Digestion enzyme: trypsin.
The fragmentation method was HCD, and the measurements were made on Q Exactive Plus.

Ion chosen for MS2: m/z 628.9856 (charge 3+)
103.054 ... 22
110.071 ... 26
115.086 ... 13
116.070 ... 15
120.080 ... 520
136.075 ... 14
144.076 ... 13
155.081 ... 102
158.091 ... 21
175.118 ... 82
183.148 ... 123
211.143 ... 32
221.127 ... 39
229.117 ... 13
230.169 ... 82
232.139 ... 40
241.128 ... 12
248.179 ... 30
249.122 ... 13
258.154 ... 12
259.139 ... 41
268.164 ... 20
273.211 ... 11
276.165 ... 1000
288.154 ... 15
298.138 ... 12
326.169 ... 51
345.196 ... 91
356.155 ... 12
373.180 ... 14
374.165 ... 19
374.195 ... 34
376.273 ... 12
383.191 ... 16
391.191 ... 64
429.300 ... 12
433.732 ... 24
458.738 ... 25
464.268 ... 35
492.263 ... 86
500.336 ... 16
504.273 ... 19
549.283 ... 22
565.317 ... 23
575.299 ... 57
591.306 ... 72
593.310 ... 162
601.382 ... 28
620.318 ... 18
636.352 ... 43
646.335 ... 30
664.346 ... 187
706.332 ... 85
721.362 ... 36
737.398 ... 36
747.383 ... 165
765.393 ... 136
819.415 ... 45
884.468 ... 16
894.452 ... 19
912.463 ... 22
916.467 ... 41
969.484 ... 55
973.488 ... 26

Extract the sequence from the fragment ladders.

With m/z 628.9856 and charge 3+, the precursor has a neutral mass of 1883.935 Da.

y series (read from the C-terminus; start 19.018, water plus a proton):
y1 175.118: +156.100 = R
y2 276.165: +101.047 = T
y3 391.191: +115.026 = perhaps D
y4 504.273: +113.082 = L/I
y5 591.306: +87.033 = S
y6 706.332: +115.026 = D
y7 819.415: +113.083 = L/I
y8 916.467: +97.052 = P
y9 973.488: +57.021 = G
From the end of the y ladder to the whole peptide (MH+): 911.45 = a gap, left open

b ions read from the N-terminal end; the starting point is a proton (1.007):
b1 345.196: +344.189 = D with the terminal +229.16
b2 492.263: +147.067 = F
b3 593.310: +101.047 = T
b4 664.346: +71.036 = A
b5 765.393: +101.047 = T
b6 912.463: +147.070 = F
b7 969.484: +57.021 = G

Combined: (+229.16)-DFTATFGPLDSL<gap 115.026>TR. These steps give only the mass of each gap. L = Leu or Ile.

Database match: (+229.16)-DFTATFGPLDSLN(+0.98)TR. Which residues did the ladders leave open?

N(+0.98) accounts for the 115.026 gap (calc. 115.027).
Its calculated mass is 1883.947 Da, and the precursor gives 1883.935.

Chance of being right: 0.99
Fragment annotation:
120.080: immonium F
155.081: internal-GP
158.091: y1-NH3
175.118: y1
183.148: internal-PL-CO
211.143: internal-PL
221.127: internal-FT-CO
229.117: internal-LD
230.169: intact tag
249.122: internal-FT
258.154: y2-H2O
259.139: y2-NH3
268.164: internal-GPL
276.165: y2
326.169: internal-PLD
345.196: b1
373.180: y3-H2O
374.165: y3-NH3
383.191: internal-GPLD
391.191: y3
458.738: y8++
464.268: a2
492.263: b2
504.273: y4
565.317: a3
575.299: b3-H2O
591.306: y5
593.310: b3
636.352: a4
646.335: b4-H2O
664.346: b4
706.332: y6
737.398: a5
747.383: b5-H2O
765.393: b5
819.415: y7
884.468: a6
894.452: b6-H2O
912.463: b6
916.467: y8
969.484: b7
973.488: y9